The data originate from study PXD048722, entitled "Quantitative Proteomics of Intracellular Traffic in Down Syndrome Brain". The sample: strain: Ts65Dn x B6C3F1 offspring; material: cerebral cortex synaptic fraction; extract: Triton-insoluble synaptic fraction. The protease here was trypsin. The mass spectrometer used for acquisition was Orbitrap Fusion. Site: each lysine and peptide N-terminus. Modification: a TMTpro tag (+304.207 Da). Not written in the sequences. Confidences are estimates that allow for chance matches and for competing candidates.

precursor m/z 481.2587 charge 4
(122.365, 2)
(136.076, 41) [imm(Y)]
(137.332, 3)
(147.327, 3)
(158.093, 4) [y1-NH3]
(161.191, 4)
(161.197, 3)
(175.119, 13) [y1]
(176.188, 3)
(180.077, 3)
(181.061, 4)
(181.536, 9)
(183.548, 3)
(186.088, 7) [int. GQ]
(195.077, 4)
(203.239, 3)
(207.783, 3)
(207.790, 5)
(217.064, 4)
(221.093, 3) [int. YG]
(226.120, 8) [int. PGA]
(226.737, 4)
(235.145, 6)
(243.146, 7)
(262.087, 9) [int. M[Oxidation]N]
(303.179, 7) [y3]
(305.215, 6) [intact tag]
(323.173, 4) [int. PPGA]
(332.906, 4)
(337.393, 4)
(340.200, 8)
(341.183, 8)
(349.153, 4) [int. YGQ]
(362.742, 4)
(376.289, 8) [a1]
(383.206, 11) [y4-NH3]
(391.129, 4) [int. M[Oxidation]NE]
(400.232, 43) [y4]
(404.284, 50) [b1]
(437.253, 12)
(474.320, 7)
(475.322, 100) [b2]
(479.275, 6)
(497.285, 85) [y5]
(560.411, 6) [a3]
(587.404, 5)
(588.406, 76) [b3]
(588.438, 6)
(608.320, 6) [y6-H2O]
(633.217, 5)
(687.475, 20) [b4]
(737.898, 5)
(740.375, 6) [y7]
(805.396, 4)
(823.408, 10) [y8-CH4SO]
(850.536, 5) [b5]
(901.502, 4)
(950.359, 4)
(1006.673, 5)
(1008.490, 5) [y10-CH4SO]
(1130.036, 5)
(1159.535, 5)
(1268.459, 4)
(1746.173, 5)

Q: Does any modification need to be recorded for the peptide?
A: Yes. To report: oxidation on M8.

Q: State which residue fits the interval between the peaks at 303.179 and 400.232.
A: The spacing comes out at 97.053. That corresponds to proline (P), residue mass 97.053.

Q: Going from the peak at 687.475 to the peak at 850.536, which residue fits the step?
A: The step is 163.061; tyrosine (Y) has residue mass 163.063 and matches it.

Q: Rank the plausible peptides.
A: VALVYGQM[Oxidation]NEPPGAR [very high, 99%]